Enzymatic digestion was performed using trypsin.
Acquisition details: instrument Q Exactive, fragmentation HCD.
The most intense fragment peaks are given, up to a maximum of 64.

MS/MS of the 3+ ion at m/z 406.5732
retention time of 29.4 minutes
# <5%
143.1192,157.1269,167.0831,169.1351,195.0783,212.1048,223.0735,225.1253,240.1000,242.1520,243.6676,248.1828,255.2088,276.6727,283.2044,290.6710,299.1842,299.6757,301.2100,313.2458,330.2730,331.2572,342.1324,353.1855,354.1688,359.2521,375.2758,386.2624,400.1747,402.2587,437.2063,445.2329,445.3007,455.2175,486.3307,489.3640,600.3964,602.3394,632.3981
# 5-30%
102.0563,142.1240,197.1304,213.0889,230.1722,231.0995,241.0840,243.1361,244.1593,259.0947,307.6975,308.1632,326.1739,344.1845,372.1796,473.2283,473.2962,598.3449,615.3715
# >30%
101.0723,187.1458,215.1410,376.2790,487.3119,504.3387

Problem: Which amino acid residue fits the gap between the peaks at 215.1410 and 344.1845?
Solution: The separation is 129.0435, consistent with glutamate (E) at residue mass 129.0426.

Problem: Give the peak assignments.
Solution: [(101.0723, "imm. Q"), (102.0563, "imm. E"), (187.1458, "a2"), (197.1304, "b2-H2O"), (215.1410, "b2"), (225.1253, "internal IE-H2O"), (230.1722, "whole tag"), (231.0995, "internal EE-CO"), (241.0840, "internal EE-H2O"), (242.1520, "internal LQ"), (243.1361, "internal IE"), (244.1593, "y2-NH3++"), (259.0947, "internal EE"), (326.1739, "b3-H2O"), (344.1845, "b3"), (354.1688, "internal IEE-H2O"), (359.2521, "y1-NH3"), (372.1796, "internal IEE"), (376.2790, "y1"), (445.2329, "a4"), (455.2175, "b4-H2O"), (473.2283, "b4"), (486.3307, "y2-H2O"), (487.3119, "y2-NH3"), (504.3387, "y2"), (615.3715, "y3-NH3"), (632.3981, "y3")]

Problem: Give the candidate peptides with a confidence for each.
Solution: TIEELQQK(tmt)
Posterior probability: 0.99